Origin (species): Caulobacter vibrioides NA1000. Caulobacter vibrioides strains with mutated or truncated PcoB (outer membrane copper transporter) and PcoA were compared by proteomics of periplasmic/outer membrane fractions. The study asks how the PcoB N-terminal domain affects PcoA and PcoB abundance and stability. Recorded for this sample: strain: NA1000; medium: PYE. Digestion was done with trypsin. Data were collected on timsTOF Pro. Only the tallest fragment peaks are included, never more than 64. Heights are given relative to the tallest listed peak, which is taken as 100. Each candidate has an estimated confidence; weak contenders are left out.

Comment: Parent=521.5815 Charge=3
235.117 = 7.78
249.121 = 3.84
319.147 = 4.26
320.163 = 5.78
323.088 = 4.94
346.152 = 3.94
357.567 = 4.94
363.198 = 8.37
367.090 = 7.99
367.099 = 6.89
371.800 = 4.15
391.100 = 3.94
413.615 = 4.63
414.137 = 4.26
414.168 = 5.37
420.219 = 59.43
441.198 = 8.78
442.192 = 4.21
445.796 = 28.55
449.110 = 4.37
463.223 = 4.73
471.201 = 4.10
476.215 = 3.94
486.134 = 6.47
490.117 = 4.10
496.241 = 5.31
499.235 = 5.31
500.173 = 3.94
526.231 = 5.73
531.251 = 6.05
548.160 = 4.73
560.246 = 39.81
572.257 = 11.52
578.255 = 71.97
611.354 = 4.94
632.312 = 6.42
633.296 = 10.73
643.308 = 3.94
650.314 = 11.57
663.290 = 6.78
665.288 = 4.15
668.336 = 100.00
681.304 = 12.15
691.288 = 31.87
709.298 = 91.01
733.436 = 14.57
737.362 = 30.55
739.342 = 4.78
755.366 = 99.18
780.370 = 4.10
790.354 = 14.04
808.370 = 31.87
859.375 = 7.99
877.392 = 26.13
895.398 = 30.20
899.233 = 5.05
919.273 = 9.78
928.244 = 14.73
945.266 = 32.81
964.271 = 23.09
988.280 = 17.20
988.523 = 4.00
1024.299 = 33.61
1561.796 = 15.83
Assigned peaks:
y3	363.198
y4	420.219
y6	668.336
y7	755.366
b2	235.117
b4	463.223
b5	578.255
b6	709.298
b7	808.370
b8	895.398
b10++	572.257
y6-H2O	650.314
y7-H2O	737.362
b3-H2O	346.152
b5-H2O	560.246
b6-H2O	691.288
b7-H2O	790.354
b8-H2O	877.392
a6	681.304
a7	780.370
int. FT	249.121
int. PEVD	441.198
Best match: HPEVDMVSFTGSTR - 0.99
Modifications: none
Molecular formula: C66H103N19O23S
Theoretical neutral mass: 1561.7195 Da
Mass error: +2.0 ppm
Explained intensity: 66%
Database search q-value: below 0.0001
Species: Caulobacter vibrioides
Precursor neutral mass: 1561.723 Da